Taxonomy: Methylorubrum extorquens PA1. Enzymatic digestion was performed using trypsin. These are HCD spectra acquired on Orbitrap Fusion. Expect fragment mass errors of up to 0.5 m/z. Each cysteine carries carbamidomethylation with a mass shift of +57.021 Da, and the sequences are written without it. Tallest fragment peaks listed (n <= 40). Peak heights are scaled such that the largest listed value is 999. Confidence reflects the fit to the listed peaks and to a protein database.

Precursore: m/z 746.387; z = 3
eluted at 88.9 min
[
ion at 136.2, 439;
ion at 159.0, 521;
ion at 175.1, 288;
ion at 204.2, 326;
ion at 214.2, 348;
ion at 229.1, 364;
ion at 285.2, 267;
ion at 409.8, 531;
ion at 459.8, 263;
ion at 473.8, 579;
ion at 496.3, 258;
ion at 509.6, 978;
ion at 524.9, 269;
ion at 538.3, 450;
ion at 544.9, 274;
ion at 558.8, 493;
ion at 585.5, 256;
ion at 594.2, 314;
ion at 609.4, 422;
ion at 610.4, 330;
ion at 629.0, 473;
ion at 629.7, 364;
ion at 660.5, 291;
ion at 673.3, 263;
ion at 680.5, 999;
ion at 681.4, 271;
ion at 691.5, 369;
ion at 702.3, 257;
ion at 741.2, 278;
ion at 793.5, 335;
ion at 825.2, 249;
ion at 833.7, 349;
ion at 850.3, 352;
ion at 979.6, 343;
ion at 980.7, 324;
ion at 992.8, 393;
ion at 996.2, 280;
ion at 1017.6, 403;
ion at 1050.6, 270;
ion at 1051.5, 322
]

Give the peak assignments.
136.2 (immonium Y) | 159.0 (immonium W) | 204.2 (y2) | 409.8 (b8++) | 473.8 (b9++) | 509.6 (b10++) | 538.3 (y5) | 558.8 (b11++) | 585.5 (b12-H2O++) | 594.2 (b12++) | 609.4 (y6) | 680.5 (y7) | 681.4 (y7 13C) | 793.5 (y8) | 979.6 (y9) | 1017.6 (b10 or b20++) | 1050.6 (y10)

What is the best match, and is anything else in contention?
1. YREVGAAAQAVAAWLAANGYGK - confident, 99%

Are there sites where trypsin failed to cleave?
1, on the C-terminal side of R2.

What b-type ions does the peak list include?
b8, b9, b10, b11 and b12.

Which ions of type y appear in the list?
y2, y5, y6, y7, y8, y9 and y10.

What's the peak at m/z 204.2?
Ion y2 is the peak at m/z 204.2: the last 2 residues (GK), charge 1+.